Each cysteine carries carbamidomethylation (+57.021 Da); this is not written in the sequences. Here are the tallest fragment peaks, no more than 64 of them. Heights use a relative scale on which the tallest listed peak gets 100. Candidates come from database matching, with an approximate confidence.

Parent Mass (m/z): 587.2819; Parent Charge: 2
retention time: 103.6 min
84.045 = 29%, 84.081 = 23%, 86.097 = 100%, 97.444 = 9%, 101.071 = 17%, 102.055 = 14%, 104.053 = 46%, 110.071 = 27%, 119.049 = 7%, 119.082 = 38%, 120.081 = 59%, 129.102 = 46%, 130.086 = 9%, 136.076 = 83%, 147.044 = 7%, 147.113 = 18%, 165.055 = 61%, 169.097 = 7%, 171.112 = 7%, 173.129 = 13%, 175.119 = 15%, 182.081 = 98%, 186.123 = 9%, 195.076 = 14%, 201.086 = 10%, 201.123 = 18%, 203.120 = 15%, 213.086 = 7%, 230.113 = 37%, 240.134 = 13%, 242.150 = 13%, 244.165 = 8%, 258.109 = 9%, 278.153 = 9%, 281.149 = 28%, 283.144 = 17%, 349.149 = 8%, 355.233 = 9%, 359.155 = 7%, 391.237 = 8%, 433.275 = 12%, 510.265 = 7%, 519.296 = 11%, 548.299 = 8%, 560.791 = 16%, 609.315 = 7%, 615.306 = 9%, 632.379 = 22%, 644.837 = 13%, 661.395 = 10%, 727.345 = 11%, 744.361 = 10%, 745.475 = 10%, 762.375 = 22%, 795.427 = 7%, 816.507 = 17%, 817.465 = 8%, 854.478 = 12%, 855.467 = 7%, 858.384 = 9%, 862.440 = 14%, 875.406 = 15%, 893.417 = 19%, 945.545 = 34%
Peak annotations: 182.081 -> y1, 281.149 -> y2, 615.306 -> b6, 762.375 -> b7, 893.417 -> b8, 240.134 -> b2-18, 510.265 -> b5-18, 744.361 -> b7-18, 875.406 -> b8-18, 102.055 -> a1, 349.149 -> internal-NSF, 84.045 -> imm. E-18, 84.081 -> imm. K-17, 104.053 -> imm. M, 120.081 -> imm. F, 136.076 -> imm. Y
First choice: EKGVNSFMVY, probability 0.80; alternatively something unlisted, probability 0.20
Observed mass: 1172.549 Da

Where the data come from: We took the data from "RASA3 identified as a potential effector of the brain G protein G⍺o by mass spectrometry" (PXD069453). Organism of origin: Mus musculus. Whole brain lysate pretreated with GDP or GTPγS; anti-Gαo or control IgG crosslinked-bead IP; short SDS-PAGE gel plug, in-gel trypsin digestion; nanoACQUITY UPLC C18, Q Exactive Plus DDA HCD. Sample conditions: material: whole brain lysate immunoprecipitate; treatment: anti-Gαo IP, GDP; dose: 100 µM nucleotide; extract: gel plug in-gel tryptic digest. Digest: trypsin. Which instrument and fragmentation? Q Exactive Plus and HCD.